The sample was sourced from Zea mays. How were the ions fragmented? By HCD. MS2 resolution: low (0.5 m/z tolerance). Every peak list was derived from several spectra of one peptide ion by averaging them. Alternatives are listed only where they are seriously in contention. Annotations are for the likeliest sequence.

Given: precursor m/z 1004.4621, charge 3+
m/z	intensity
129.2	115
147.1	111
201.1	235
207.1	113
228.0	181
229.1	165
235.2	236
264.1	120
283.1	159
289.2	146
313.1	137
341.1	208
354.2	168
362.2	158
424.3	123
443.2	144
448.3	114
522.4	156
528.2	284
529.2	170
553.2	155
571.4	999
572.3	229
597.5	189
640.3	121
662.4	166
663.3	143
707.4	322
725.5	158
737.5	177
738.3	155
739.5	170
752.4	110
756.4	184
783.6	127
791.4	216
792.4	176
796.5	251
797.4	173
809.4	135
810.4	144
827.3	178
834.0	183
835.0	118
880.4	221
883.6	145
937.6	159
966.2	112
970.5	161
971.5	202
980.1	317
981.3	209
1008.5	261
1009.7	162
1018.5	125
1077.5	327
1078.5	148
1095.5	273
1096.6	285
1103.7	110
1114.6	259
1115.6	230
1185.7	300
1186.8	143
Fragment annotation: 147.1 -> y1 +K | 289.2 -> y3 +AA | 571.4 -> y6 +PGQ | 739.5 -> y8 +PA | 796.5 -> y9 +G | 883.6 -> y10 +S | 970.5 -> y11 +S | 1114.6 -> y13 +GS | 448.3 -> b9^2 | 756.4 -> b15^2 | 129.2 -> y1-H2O | 1096.6 -> y13-H2O | 707.4 -> y16^2 or b15-H3PO4^2 | 1185.7 -> y14 or b25^2 | 572.3 -> y6+i | 1115.6 -> y13+i
Peptide matches: {"ANIPHSFAGAS[Phospho]PPSPSPMAGSSSGPAPGQAAK": "35%", "ANIPHSFAGASPPS[Phospho]PSPMAGSSSGPAPGQAAK": "30%", "ANIPHSFAGASPPSPS[Phospho]PMAGSSSGPAPGQAAK": "20%"}
The peaks do not settle the modification site.